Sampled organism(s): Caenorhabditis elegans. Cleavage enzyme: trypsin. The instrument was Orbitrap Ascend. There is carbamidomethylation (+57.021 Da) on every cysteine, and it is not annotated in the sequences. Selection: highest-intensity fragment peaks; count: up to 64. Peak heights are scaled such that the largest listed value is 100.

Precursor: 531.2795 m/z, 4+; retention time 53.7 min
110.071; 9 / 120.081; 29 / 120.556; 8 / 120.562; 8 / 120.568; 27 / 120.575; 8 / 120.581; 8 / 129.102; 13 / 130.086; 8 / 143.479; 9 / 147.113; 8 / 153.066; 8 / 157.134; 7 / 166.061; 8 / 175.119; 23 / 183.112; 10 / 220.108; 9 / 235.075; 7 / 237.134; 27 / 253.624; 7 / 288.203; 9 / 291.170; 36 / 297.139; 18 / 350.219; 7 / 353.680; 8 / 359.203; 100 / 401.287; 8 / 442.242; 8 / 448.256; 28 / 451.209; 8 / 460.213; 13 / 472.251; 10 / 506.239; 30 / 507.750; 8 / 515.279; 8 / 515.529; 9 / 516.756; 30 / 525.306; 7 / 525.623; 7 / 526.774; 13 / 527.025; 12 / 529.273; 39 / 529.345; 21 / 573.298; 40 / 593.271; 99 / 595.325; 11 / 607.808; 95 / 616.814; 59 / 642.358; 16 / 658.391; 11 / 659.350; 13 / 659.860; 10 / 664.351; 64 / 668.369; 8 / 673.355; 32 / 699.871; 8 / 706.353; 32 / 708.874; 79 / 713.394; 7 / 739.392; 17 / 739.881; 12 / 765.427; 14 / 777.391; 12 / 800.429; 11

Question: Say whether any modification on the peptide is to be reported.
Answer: Yes, the peptide bears oxidation on M16.

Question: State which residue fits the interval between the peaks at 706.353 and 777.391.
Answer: The gap equals 71.038 and corresponds to alanine (A), which has a residue mass of 71.037.

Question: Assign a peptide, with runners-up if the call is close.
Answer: VHINGCHTLLSLALSM[Oxidation]PSR 99%

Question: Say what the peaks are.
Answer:
ion	m/z
immonium H	110.07
y1+	175.12
int(SM[Oxidation])	235.08
b2+	237.13
y4++	253.62
y5++	297.14
b3+	350.22
y6++	353.68
y3+	359.20
y4-CH4SO+	442.24
b8-H2O++	451.21
b8++	460.21
y4+	506.24
b9-H2O++	507.75
prec-CH4SO++++	515.28
prec-CH4SO++++ isotope	515.53
b9++	516.76
prec-H2O++++	526.77
prec-NH3++++	527.03
y5-CH4SO+	529.27
b10++	573.30
y5+	593.27
b11-H2O++	607.81
b11++	616.81
y6-CH4SO+	642.36
b12-H2O++	664.35
b12++	673.36
b13-H2O++	699.87
y6+	706.35
b13++	708.87
y7-CH4SO+	713.39
y7+	777.39

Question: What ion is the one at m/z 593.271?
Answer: Peak m/z 593.271 -> y5+: the last 5 residues (SMPSR), charge 1+.

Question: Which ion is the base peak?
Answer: m/z 359.203 = y3+; the last 3 residues (PSR), charge 1+.

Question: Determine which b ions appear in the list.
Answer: b2, b3, b8, b9, b10, b11, b12 and b13.

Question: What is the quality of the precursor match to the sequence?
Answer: Against the calculated m/z of 531.2779, the error is +3.1 ppm.